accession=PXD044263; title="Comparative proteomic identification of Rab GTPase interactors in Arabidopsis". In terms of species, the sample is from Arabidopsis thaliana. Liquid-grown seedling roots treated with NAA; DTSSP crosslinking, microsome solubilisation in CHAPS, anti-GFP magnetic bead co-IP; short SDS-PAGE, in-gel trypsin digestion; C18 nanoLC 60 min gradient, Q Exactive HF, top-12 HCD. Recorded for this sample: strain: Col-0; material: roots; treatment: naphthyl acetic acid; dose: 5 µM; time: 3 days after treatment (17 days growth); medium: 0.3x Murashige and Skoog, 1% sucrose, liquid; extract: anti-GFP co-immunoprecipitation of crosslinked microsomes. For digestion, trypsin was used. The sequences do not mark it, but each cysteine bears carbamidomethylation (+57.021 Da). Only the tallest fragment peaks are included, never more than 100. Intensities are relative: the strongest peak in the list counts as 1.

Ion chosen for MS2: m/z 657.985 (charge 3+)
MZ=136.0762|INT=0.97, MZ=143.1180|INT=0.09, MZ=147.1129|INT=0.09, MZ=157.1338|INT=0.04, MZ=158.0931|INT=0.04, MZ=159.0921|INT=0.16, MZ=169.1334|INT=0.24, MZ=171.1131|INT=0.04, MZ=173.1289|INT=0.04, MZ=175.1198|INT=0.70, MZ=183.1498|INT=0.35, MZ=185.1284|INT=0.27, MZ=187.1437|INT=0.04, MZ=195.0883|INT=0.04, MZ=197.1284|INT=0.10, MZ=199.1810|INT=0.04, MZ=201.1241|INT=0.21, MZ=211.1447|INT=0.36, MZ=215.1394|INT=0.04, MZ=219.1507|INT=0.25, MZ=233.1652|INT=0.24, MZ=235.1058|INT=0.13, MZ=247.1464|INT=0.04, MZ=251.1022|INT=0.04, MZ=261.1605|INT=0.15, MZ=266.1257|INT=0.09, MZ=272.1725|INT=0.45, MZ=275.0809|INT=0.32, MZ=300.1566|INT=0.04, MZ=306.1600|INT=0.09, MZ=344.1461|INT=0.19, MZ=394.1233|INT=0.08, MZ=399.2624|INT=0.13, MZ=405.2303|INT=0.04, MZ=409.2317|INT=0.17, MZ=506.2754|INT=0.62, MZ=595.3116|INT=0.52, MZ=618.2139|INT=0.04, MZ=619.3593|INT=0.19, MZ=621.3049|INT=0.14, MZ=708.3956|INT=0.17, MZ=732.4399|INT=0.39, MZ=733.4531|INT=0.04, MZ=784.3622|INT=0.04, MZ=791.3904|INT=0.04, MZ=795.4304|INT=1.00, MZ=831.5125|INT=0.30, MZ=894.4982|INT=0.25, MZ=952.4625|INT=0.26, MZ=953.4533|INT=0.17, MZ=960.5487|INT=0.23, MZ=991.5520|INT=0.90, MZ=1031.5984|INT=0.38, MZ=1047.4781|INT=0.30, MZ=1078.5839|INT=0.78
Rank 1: NCLDDYISPVSIWHPR
Certainty: almost certain
Calculated mass: 1970.9309 Da
Cleavages seen: 11 of 15
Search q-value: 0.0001
Neutral mass: 1970.933 Da
Annotated peaks: 136.0762 = imm(Y); 158.0931 = y(1)-NH3; 159.0921 = imm(W); 169.1334 = int. PV-CO; 173.1289 = int. IS-CO; 175.1198 = y(1); 197.1284 = int. PV; 201.1241 = int. IS; 272.1725 = y(2); 275.0809 = b(2); 344.1461 = int. LDD; 394.1233 = int. DDY; 409.2317 = y(3); 595.3116 = y(4); 618.2139 = b(5); 708.3956 = y(5); 795.4304 = y(6); 894.4982 = y(7); 991.5520 = y(8); 1078.5839 = y(9)
Probably mixed in: LAVAEVLLPAYR, 2+, precursor 657.89. Ions: 185.1284 = b(2); 506.2754 = y(4); 619.3593 = y(5); 732.4399 = y(6); 831.5125 = y(7); 960.5487 = y(8); 1031.5984 = y(9)